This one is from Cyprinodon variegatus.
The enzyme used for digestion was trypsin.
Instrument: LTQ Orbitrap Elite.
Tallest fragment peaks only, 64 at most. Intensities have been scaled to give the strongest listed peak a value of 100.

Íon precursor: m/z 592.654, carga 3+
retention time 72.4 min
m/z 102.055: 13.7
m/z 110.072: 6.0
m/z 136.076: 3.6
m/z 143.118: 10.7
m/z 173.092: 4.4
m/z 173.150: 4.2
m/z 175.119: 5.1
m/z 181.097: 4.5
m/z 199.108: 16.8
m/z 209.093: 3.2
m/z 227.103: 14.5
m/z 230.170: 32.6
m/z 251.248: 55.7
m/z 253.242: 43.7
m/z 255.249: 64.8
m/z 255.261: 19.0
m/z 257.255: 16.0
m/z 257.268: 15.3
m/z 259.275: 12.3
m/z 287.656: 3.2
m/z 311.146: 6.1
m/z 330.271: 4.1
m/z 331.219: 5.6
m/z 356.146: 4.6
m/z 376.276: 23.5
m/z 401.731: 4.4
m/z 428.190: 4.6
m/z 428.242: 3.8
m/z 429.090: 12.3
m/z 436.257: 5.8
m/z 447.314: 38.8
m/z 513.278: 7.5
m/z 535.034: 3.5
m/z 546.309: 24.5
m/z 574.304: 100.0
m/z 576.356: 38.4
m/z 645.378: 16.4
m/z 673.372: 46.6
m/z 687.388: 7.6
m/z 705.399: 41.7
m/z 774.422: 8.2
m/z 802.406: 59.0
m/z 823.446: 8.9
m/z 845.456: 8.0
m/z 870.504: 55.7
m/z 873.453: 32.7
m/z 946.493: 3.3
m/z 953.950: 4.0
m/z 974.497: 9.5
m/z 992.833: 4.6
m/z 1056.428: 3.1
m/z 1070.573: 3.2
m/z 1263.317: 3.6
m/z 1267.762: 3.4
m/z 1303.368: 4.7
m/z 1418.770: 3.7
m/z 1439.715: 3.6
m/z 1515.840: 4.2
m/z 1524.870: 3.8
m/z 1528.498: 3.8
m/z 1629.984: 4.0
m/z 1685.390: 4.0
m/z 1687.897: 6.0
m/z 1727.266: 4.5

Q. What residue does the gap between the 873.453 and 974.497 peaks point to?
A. Gap: 101.044 | Match: threonine (T) | Residue mass: 101.048

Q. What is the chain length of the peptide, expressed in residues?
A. 12 residues in total.

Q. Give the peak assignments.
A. 376.276 is y1 +K[TMT6plex], 447.314 is y2 +A, 576.356 is y3 +E, 705.399 is y4 +E, 401.731 is y5++ +P, 331.219 is b1 +[TMT6plex]-T, 574.304 is b3 +NE, 673.372 is b4 +V, 873.453 is b6 +EA, 974.497 is b7 +T, 687.388 is y4-H2O, 546.309 is a3, 645.378 is a4, 845.456 is a6, 173.092 is internal AT, 181.097 is internal TP-H2O, 199.108 is internal TP, 209.093 is internal PE-H2O, 227.103 is internal PE, 356.146 is internal PEE, 102.055 is imm E, 230.170 is intact tag

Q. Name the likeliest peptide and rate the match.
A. [TMT6plex]-TNEVEATPEEAK[TMT6plex] - confident, 99%

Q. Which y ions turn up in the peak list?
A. y1, y2, y3, y4 and y5.

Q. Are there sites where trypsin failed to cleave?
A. No, none.